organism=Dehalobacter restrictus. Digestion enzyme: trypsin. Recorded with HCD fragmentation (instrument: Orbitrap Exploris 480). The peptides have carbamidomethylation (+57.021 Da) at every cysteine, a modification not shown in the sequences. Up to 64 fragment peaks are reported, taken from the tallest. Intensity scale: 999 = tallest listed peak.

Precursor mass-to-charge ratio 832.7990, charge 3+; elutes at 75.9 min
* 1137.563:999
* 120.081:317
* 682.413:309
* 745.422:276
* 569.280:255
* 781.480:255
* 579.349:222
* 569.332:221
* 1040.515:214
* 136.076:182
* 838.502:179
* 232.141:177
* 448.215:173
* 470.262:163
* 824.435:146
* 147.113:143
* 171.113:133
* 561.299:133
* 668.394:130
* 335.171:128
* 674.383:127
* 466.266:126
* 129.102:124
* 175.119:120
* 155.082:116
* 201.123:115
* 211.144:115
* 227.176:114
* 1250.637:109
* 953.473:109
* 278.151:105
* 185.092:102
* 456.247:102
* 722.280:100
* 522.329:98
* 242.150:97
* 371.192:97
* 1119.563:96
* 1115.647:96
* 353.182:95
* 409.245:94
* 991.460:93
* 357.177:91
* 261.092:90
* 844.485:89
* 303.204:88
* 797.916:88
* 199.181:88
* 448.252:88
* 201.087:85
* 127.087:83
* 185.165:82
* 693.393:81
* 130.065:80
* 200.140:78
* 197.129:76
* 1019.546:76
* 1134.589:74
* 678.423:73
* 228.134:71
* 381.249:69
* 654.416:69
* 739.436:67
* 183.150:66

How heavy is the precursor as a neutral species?
2495.375 Da, where the mass equals 3 times (m/z − 1.00728).

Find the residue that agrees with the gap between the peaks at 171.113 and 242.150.
Between the peaks lies a gap of 71.037, matching alanine (A), for which the residue mass is 71.037.

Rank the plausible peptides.
LGAEVVLVGPPTLLPSEMNYLGVK (confident)

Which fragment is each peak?
127.09 [int GP-CO], 129.10 [y1-H2O], 136.08 [imm Y], 147.11 [y1], 155.08 [int GP], 171.11 [b2], 183.15 [int LP-CO], 185.09 [int PS], 199.18 [int LL-CO], 201.09 [int AE], 211.14 [int LP], 227.18 [int LL], 242.15 [b3], 261.09 [int EM], 303.20 [y3], 353.18 [b4-H2O], 357.18 [int GAEV], 371.19 [b4], 409.25 [int PPTL], 470.26 [b5], 522.33 [int PPTLL], 569.28 [y10++], 569.33 [b6], 579.35 [y5], 654.42 [a7], 682.41 [b7], 693.39 [y6], 722.28 [int PSEMNY], 781.48 [b8], 824.44 [y7], 838.50 [b9], 953.47 [y8], 1040.52 [y9], 1115.65 [b12-H2O], 1119.56 [y10-H2O], 1137.56 [y10], 1250.64 [y11]

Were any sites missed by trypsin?
Missed sites: 0.